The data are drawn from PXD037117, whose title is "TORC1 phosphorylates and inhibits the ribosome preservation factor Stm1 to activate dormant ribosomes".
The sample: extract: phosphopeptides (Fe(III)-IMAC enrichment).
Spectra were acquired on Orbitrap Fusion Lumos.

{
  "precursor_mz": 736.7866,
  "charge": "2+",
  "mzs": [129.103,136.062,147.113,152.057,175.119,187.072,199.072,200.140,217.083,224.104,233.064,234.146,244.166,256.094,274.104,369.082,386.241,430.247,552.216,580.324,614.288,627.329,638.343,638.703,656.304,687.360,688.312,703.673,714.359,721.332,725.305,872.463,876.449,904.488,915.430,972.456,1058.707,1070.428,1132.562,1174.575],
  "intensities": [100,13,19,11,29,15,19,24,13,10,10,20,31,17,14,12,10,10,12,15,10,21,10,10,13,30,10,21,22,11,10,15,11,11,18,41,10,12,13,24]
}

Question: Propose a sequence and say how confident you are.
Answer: ADSEGSNSGGT(+79.97)WPK
Reliability: 95%
Next best: none

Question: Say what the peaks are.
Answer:
129.10,y1-H2O
147.11,y1
187.07,b2
244.17,y2
256.09,b3-H2O
274.10,b3
430.25,y3
627.33,y6-H3PO4
714.36,y7-H3PO4
725.31,y6
915.43,y9-H3PO4
972.46,y10-H3PO4
1070.43,y10